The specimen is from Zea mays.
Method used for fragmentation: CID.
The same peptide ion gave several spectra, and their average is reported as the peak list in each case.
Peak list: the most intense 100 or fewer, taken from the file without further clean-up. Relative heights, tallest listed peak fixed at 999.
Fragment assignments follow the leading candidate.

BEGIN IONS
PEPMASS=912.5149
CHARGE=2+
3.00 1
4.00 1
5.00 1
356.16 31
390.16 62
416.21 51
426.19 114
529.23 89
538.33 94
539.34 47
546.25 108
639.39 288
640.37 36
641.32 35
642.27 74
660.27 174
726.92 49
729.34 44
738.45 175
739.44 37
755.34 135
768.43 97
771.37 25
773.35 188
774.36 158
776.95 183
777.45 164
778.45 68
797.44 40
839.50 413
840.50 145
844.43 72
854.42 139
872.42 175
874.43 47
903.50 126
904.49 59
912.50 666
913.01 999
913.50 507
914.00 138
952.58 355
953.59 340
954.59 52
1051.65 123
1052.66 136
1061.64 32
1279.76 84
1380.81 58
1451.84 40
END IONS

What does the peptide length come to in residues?
17 residues.

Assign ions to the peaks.
538.33 y(4); 639.39 y(5) +T; 738.45 y(6) +V; 839.50 y(7) +T; 952.58 y(8) +L; 1051.65 y(9) +V; 1279.76 y(11) +DL; 640.37 y(11)++; 1380.81 y(12) +T; 1451.84 y(13) +A; 776.95 y(14)++ +T; 660.27 b(7); 773.35 b(8) +L; 872.42 b(9) +V; 768.43 y(14)-NH3++; 426.19 b(5)-H2O; 642.27 b(7)-H2O; 755.34 b(8)-H2O; 854.42 b(9)-H2O; 844.43 a(9); 903.50 p-H2O++; 912.50 p++; 539.34 y(4) 13C; 739.44 y(6) 13C; 774.36 b(8) 13C; 777.45 y(14)++ 13C; 840.50 y(7) 13C; 913.01 p++ 13C; 913.50 p++ 13C2; 914.00 p++ 13C3; 953.59 y(8) 13C; 954.59 y(8) 13C2; 1052.66 y(9) 13C

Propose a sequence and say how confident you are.
DGVTATDLVLTVTHILR
Match confidence: confident